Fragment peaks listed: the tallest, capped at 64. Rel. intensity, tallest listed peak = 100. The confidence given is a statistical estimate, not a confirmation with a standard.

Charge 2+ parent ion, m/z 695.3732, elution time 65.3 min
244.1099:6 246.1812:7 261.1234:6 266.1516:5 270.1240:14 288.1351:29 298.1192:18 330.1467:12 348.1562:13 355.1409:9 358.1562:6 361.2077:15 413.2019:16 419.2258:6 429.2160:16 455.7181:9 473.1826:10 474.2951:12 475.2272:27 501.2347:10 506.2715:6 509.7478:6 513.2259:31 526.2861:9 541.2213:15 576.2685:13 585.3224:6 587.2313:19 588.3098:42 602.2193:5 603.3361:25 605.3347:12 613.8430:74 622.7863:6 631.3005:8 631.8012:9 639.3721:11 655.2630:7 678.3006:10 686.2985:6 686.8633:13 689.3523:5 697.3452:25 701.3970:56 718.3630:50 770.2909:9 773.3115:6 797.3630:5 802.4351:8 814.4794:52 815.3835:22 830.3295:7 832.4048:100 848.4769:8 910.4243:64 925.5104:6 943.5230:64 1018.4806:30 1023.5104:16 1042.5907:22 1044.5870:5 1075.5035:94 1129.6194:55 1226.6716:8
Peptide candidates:
- YPSVELLINGER | 50%
- YPSVELIINGER | 50%
Leucine and isoleucine cannot be told apart here.
Peaks accounted for, assuming the first: 261.1234 (b(2)), 330.1467 (b(3)-H2O), 348.1562 (b(3)), 413.2019 (int(PSVE)), 429.2160 (b(4)-H2O), 475.2272 (y(4)), 526.2861 (int(PSVEL)), 576.2685 (b(5)), 588.3098 (y(5)), 605.3347 (y(11)-NH3^2), 613.8430 (y(11)^2), 639.3721 (int(PSVELL)), 686.8633 (parent-NH3^2), 689.3523 (b(6)), 701.3970 (y(6)), 802.4351 (b(7)), 814.4794 (y(7)), 925.5104 (y(8)-H2O), 943.5230 (y(8)), 1042.5907 (y(9)), 1129.6194 (y(10)), 1226.6716 (y(11))

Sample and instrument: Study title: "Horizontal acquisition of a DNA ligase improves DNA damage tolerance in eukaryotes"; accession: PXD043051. The biological source of the sample is Adineta vaga. Experimental condition: material: whole animal soluble protein extract. The proteins underwent trypsin digestion. Recorded on timsTOF Pro.